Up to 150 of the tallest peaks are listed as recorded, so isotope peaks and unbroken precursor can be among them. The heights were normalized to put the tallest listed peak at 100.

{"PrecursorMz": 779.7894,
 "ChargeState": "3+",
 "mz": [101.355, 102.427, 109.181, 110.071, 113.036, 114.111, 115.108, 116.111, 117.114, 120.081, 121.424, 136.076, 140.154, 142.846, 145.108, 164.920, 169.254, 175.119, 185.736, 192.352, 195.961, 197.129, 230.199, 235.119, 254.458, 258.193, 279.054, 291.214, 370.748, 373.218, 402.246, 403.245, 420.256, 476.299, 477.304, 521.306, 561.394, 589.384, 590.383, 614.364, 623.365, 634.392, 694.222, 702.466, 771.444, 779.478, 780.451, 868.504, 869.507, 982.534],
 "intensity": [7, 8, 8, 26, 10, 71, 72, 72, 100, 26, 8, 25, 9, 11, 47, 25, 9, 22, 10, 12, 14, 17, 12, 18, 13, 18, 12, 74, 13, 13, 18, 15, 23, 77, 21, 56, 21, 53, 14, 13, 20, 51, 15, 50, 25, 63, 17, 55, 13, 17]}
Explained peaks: 291.214 = y1 +K[+144.1021], 420.256 = y2 +E, 521.306 = y3 +T, 634.392 = y4 +L, 771.444 = y5 +H, 868.504 = y6 +P, 982.534 = y7 +N, 258.193 = b1 +[+144.1021]-L, 476.299 = b3 +FA, 589.384 = b4 +L, 702.466 = b5 +L, 402.246 = y2-H2O, 230.199 = a1, 235.119 = int. PH, 110.071 = Imm-H, 120.081 = Imm-F, 145.108 = whole tag, 114.111 = tag reporter, 115.108 = tag reporter, 116.111 = tag reporter, 117.114 = tag reporter, 477.304 = b3 iso1, 590.383 = b4 iso1, 869.507 = y6 iso1
Rank 1: [+144.1021]-LFALLLNNAQLNPHLTEK[+144.1021], probability 0.99
Modified residues: an iTRAQ 4-plex tag on the N-terminus and an iTRAQ 4-plex tag on K18 | Formula: C102[13C]6H177N27[15N]2O28 | Bonds covered: 11 of 17 | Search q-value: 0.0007 | Organism: Mus musculus

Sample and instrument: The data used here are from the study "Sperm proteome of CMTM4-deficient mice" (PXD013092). Taxonomy: Mus musculus. Cmtm4 knockout mice made by CRISPR-Cas9 show male infertility. Sperm proteins from pooled knockout and wild-type mice were compared by iTRAQ-labelled quantitative proteomics. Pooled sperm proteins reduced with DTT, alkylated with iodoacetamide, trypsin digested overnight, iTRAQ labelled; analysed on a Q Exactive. The sample: material: sperm; itraq mix: Cmtm4 knockout and wild type. Protein digestion was performed with trypsin. The instrument in this experiment was Q Exactive.